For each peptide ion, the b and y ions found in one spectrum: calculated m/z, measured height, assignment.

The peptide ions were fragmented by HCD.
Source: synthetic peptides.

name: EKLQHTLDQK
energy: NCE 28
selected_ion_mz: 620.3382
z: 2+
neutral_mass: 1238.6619
masses: [147.113,258.145,275.171,371.229,491.769,555.817,604.330,636.346,741.389,850.478,869.448,965.505,982.532,1093.564]
heights: [22,54,100,23,23,33,24,16,42,16,24,100,57,15]
assignment: ["y1","b2","y2","b3","y8 2+","y9 2+","y5","b5","y6","b7","y7","b8","y8","b9"]

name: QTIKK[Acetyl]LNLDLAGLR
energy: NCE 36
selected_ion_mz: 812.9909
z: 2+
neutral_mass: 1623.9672
masses: [175.119,230.114,288.203,343.198,345.224,416.262,471.293,529.346,641.398,641.896,644.373,698.438,757.457,871.500,984.584,1154.689,1282.784,1395.868]
heights: [21,23,2,4,10,11,6,71,2,15,18,1,17,55,100,91,45,15]
assignment: ["y1","b2","y2","b3","y3","y4","b4","y5","b5","y11 2+","y6","y12 2+","y7","y8","y9","y10","y11","y12"]

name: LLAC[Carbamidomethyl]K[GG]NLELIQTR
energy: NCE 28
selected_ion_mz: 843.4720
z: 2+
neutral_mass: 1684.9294
masses: [175.119,227.175,276.167,298.213,404.225,458.243,517.309,614.854,630.393,694.869,700.381,730.388,759.436,786.930,814.424,872.520,927.508,986.563,1056.551,1169.635,1228.701,1282.719,1388.731,1459.769]
heights: [13,17,18,7,56,6,28,10,39,68,12,100,41,36,11,33,12,49,18,12,28,19,12,18]
assignment: ["y1","b2","y2","b3","y3","b4","y4","y9 2+","y5","y10 2+","b5","y11 2+","y6","y12 2+","b6","y7","b7","y8","b8","b9","y9","b10","y10","y11"]

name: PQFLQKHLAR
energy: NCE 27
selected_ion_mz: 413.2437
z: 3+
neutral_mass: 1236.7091
masses: [175.119,226.119,246.156,248.653,312.701,359.240,373.187,376.730,433.272,440.245,486.271,496.299,496.787,506.806,570.835,614.330,624.394,742.425,752.453,865.537]
heights: [18,50,22,56,5,52,23,10,24,3,11,87,1,100,34,6,39,4,26,12]
assignment: ["y1","b2","y2","y4 2+","y5 2+","y3","b3","y6 2+","y7 2+","b7 2+","b4","y4","b8 2+","y8 2+","y9 2+","b5","y5","b6","y6","y7"]

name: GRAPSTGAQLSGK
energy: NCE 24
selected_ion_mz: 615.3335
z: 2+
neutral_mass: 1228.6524
masses: [147.113,204.134,214.130,285.167,291.166,404.250,413.712,470.254,473.254,513.770,532.309,660.367,698.358,826.417,848.447,939.501,945.500,1016.537,1026.533,1083.554]
heights: [16,63,30,21,100,30,31,22,18,11,15,10,30,45,10,76,22,24,63,43]
assignment: ["y1","y2","b2","b3","y3","y4","b9 2+","b10 2+","y10 2+","b11 2+","y5","y7","b8","b9","y9","b10","y10","y11","b11","b12"]

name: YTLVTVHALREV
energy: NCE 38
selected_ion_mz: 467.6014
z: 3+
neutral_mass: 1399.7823
masses: [118.086,265.118,362.709,403.230,412.243,462.767,512.301,516.314,568.843,587.351,619.367,724.410,823.478,924.526,1023.595]
heights: [5,12,100,10,12,26,12,26,4,81,1,97,29,60,21]
assignment: ["y1","b2","y6 2+","y3","y7 2+","y8 2+","y9 2+","y4","y10 2+","y5","y11 2+","y6","y7","y8","y9"]

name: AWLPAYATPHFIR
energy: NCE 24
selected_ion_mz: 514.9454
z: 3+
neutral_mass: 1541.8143
masses: [175.119,258.124,371.208,502.769,538.288,586.814,643.356,669.383,770.431,841.468,1004.531,1075.568]
heights: [1,56,9,6,6,100,36,15,7,7,8,4]
assignment: ["y1","b2","b3","y8 2+","y9 2+","y10 2+","y11 2+","y5","y6","y7","y8","y9"]

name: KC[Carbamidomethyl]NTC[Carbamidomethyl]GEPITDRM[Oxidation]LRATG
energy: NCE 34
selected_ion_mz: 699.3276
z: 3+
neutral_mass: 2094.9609
masses: [177.087,289.133,403.176,404.225,410.727,425.663,474.189,504.223,517.309,518.764,623.832,664.345,716.864,796.880,847.403,904.425,984.440]
heights: [20,76,12,12,64,4,4,8,20,4,100,8,52,48,44,72,80]
assignment: ["y2","b2","b3","y4","y7 2+","b7 2+","b8 2+","b4","y5","y9 2+","y11 2+","y6","y13 2+","y14 2+","y15 2+","y16 2+","y17 2+"]

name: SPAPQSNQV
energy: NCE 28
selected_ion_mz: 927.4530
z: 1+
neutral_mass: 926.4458
masses: [185.092,246.145,256.129,353.182,447.220,481.241,568.273,575.278,672.331,682.315,743.368,810.374,840.421]
heights: [2,2,3,2,4,12,6,1,100,8,15,12,5]
assignment: ["b2","y2","b3","b4","y4","b5","b6","y5","y6","b7","y7","b8","y8"]

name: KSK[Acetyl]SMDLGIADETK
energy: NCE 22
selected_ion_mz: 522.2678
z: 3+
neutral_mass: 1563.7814
masses: [248.160,282.137,338.679,360.173,367.190,377.203,386.240,416.715,423.732,445.226,473.272,492.230,501.768,537.287,563.267,604.312,676.351,719.339,733.373,832.423,846.457,889.445,961.484,1002.529]
heights: [4,4,14,13,9,2,3,6,9,19,5,18,9,3,100,5,19,62,64,17,4,66,3,3]
assignment: ["y2","y5 2+","y6 2+","b6 2+","y7 2+","y3","b3","b7 2+","y8 2+","b8 2+","b4","y4","b9 2+","b10 2+","y5","b5","y6","b6","y7","b7","y8","b8","y9","b9"]